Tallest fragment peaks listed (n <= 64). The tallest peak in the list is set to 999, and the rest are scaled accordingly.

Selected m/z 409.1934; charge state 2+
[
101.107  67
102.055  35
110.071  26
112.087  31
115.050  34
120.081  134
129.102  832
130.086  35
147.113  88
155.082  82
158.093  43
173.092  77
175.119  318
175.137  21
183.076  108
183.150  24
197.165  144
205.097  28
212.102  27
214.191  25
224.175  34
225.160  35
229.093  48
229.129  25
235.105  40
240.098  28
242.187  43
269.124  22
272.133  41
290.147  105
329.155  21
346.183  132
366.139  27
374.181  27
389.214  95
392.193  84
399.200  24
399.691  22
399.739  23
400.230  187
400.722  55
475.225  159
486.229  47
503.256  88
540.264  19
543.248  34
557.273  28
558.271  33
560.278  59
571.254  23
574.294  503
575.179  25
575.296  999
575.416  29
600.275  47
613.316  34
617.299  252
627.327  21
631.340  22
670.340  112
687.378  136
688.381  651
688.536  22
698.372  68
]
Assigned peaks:
y1 175.119
y6 617.299
b2-H2O 183.076
y2 290.147
y3 389.214
y4 503.256
a2 173.092
y5 560.278
internal GGN 229.093
y4-NH3 486.229
y6-NH3 600.275
y1-NH3 158.093
y2-H2O 272.133
a1 102.055
y5-NH3 543.248
imm(R-NH3) 112.087
b3-H2O 240.098
Peptide: EAGGNVDR (firm)
Theoretical neutral mass: 816.3726 Da
Precursor error: -0.4 ppm
Explained intensity: 22%
Cleavages seen: 6 of 7
Observed mass: 816.372 Da
Stretches of unproven order: E1-A2
Probably mixed in: KIVEGNR, charge 2, m/z 408.24; its peaks: b2 242.187, y3 346.183, y4 475.225, y5 574.294, y6 687.378

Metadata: Species sampled: Akkermansia muciniphila ATCC BAA-835. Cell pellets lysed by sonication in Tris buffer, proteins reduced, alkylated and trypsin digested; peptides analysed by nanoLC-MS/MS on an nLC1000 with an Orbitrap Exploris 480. Sample conditions: strain: MucT (ATCC BAA-835); material: cells; medium: basal medium; treatment: vehicle control; time: 12 h. Enzymatic digestion was performed using trypsin. Instrument and fragmentation method: Orbitrap Exploris 480, HCD.